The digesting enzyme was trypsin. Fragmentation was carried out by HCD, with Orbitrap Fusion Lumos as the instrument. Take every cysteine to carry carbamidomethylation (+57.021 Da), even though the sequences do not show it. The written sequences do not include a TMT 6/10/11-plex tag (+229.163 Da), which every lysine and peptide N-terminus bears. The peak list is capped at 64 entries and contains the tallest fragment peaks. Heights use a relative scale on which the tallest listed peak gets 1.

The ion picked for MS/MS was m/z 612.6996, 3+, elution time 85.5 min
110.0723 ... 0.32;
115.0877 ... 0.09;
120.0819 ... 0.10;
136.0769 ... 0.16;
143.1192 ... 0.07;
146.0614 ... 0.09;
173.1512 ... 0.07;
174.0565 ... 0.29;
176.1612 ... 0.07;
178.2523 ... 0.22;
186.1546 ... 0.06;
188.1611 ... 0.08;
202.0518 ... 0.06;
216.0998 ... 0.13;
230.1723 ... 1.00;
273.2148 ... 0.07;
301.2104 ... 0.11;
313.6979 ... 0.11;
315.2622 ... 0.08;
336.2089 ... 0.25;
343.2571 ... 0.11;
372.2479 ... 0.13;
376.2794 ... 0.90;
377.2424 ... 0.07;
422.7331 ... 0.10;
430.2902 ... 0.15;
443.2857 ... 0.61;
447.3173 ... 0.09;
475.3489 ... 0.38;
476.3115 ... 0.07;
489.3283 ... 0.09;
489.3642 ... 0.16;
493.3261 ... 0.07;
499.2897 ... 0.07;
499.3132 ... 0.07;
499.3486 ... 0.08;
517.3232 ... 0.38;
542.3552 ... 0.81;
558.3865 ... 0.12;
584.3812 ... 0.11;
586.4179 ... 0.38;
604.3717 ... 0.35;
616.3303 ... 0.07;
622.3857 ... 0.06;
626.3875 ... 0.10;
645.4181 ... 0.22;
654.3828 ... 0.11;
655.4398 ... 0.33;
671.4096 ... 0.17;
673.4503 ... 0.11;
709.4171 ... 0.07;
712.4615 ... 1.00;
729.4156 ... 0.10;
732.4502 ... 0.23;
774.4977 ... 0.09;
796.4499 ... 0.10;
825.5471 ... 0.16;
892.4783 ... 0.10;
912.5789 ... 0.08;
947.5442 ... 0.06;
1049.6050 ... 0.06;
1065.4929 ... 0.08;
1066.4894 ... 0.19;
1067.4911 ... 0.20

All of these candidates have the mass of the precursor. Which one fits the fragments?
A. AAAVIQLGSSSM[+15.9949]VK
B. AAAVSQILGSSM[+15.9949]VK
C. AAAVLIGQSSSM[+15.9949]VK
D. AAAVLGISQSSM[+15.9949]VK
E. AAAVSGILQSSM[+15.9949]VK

Best fit: D

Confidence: confident
Ions assigned: y_1 (376.2794), y_2 (475.3489), y_3 (622.3857), y_4 (709.4171), y_5 (796.4499), b_1 (301.2104), b_2 (372.2479), b_3 (443.2857), b_4 (542.3552), b_5 (655.4398), b_6 (712.4615), b_7 (825.5471), b_8 (912.5789), y_3-CH4SO (558.3865), y_3-H2O (604.3717), y_4-CH4SO (645.4181), y_5-CH4SO (732.4502), y_7-CH4SO (947.5442), a_1 (273.2148), whole tag (230.1723)